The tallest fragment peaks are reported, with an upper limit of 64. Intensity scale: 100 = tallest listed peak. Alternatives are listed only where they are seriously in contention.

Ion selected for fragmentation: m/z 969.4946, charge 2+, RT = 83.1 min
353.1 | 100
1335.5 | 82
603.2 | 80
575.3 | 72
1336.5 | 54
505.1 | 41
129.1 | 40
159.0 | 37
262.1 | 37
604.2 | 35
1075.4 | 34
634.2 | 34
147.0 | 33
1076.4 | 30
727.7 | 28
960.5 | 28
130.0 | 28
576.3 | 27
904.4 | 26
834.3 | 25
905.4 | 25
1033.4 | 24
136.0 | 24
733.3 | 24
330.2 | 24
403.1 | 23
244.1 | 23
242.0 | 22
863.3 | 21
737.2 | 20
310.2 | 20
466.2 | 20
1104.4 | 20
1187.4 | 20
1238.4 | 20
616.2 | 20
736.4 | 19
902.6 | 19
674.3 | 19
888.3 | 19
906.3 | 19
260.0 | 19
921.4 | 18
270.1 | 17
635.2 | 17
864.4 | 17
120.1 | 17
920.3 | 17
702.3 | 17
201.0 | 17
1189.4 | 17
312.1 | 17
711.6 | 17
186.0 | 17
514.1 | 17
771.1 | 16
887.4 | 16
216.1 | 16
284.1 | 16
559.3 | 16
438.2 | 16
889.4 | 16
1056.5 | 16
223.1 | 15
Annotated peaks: {"y1+ +K": 147.0, "y2+ +D": 262.1, "y4+ +GW": 505.1, "y5+ +E": 634.2, "y6+ +V": 733.3, "y7+ +T": 834.3, "y8+ +A": 905.4, "y10+ +GL": 1075.4, "y11+ +Y": 1238.4, "y12+ +P": 1335.5, "b3+ +(pyro)-QIQ": 353.1, "b4+ +L": 466.2, "b5+ +H": 603.2, "b7+ +PY": 863.3, "b8+ +G": 920.3, "b9+ +L": 1033.4, "b10+ +A": 1104.4, "y1-H2O+": 129.1, "y2-H2O+": 244.1, "y5-H2O+": 616.2, "y8-NH3+": 888.3, "b11-H2O+": 1187.4, "a4+": 438.2, "a5+": 575.3, "parent-H2O++": 960.5, "imm Y": 136.0, "imm W": 159.0, "b5+ M+1": 604.2, "y5+ M+1": 635.2, "y12+ M+1": 1336.5}
Interpretation: (pyro)-QIQLHPYGLATVEGWDK - 0.99
PTMs: cyclisation to pyroglutamate on the N-terminus
Molecular formula: C90H132N22O26
Theoretical neutral mass: 1936.9683 Da
Cleavages seen: 13 of 16
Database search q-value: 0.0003
From protein: UspA domain-containing protein (A0A913Y067)
Protein's organism: Exaiptasia diaphana

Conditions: Species sampled: Exaiptasia diaphana. The enzyme used for digestion was trypsin. Recorded with HCD fragmentation (instrument: Orbitrap Fusion Lumos). Low-resolution MS/MS; allow 0.5 m/z on fragment masses.